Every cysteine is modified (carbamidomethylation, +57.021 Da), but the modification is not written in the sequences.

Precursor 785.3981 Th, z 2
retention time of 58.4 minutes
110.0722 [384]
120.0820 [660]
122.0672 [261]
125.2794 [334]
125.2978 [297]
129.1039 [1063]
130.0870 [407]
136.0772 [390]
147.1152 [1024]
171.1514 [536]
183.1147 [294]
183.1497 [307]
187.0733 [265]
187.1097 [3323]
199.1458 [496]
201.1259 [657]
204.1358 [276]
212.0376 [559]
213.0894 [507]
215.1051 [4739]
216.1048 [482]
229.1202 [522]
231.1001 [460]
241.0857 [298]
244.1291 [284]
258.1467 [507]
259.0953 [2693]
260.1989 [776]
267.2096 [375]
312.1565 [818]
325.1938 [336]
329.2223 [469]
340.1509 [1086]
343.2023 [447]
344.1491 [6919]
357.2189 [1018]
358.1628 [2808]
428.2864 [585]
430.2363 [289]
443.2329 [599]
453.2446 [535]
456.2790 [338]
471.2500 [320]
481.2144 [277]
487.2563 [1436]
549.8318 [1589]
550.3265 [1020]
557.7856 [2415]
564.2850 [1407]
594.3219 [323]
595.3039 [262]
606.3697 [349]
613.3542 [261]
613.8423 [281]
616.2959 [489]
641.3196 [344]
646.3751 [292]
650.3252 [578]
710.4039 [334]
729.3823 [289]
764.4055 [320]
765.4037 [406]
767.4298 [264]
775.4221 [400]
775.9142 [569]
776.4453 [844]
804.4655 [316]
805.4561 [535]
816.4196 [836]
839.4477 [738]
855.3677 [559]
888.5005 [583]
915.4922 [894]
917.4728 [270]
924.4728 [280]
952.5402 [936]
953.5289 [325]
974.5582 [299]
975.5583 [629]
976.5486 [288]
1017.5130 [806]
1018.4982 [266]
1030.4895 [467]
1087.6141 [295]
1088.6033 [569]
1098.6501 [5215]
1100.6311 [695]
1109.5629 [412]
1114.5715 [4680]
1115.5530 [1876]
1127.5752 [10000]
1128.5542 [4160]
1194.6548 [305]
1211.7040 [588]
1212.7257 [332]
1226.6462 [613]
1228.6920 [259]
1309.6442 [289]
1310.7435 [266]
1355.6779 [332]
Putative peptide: DVEVPDVSLEGPEGK
Reliability: 99%
PTMs: none
Calculated monoisotopic mass: 1568.7570 Da
Precursor error: +15.7 ppm
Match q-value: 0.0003
From protein: Neuroblast differentiation-associated protein AHNAK (AHNAK, Q09666)
Marked peaks:
147.1152: y1
204.1358: y2
430.2363: y4
487.2563: y5
616.2959: y6
729.3823: y7
816.4196: y8
915.4922: y9
1127.5752: y11
564.2850: y11^2
1226.6462: y12
1355.6779: y13
215.1051: b2
344.1491: b3
129.1039: y1-H2O
130.0870: y1-NH3
1109.5629: y11-H2O
187.1097: a2
312.1565: internal VPD
641.3196: internal PDVSLE

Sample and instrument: Taxon: Homo sapiens. Cleavage enzyme: trypsin. The peptide ions were fragmented by HCD; the mass spectrometer was Q Exactive.